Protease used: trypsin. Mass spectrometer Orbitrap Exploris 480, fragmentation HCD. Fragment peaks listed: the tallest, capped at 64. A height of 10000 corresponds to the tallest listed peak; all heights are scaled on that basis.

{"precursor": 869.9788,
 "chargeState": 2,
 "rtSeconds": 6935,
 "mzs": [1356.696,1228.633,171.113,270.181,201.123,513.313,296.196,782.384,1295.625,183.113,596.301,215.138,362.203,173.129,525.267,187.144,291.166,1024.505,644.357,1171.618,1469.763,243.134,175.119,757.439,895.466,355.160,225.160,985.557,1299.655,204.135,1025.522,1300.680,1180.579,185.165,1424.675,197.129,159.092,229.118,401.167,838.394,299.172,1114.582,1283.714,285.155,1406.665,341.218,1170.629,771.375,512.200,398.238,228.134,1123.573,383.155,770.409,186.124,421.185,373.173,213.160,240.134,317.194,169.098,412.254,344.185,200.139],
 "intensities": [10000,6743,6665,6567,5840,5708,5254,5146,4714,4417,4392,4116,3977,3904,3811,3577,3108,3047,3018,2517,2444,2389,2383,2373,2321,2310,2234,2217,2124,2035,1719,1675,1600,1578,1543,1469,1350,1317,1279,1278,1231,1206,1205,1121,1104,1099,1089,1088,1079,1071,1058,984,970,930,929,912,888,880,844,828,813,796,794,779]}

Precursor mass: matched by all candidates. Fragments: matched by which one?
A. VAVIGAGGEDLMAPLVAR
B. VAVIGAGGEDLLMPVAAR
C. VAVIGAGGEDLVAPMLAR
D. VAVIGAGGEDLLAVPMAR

Option B: VAVIGAGGEDLLMPVAAR.

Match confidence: confident, 99%
Fragment ions:
ion	m/z
y1	175.119
y3	317.194
y5	513.313
y6	644.357
y7	757.439
y9	985.557
y10	1114.582
y11	1171.618
y12	1228.633
y13	1299.655
y14	1356.696
y15	1469.763
b2	171.113
b3	270.181
internal-IGAG	299.172
internal-AVIG	341.218